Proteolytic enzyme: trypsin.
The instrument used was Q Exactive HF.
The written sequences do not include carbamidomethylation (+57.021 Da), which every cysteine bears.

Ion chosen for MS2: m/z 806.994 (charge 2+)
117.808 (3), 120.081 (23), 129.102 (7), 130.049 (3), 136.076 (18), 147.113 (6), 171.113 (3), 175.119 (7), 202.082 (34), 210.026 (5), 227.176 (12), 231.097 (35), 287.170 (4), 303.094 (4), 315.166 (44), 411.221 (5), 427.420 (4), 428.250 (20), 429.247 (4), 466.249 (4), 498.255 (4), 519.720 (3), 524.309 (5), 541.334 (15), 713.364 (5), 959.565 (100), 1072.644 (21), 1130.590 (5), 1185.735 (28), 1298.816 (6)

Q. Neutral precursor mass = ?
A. That works out to 1611.973 Da: (m/z − 1.00728) × 2.

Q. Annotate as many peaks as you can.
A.
| m/z | ion |
|---|---|
| 136.076 | imm Y |
| 175.119 | y1 |
| 202.082 | b2 |
| 227.176 | int. LI |
| 287.170 | a3 |
| 315.166 | b3 |
| 411.221 | b4-NH3 |
| 428.250 | b4 |
| 524.309 | b5-NH3 |
| 541.334 | b5 |
| 959.565 | y9 |
| 1072.644 | y10 |
| 1185.735 | y11 |
| 1298.816 | y12 |

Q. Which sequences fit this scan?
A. SNLILIPLVLAGYAR
P(correct): 99%
Other candidates: nothing close

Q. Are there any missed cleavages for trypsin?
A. Count: 0.

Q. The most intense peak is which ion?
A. The ion observed at m/z 959.565 is y9. It represents the last 9 residues (PLVLAGYAR), charge 1+.

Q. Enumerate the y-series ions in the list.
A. y1, y9, y10, y11 and y12.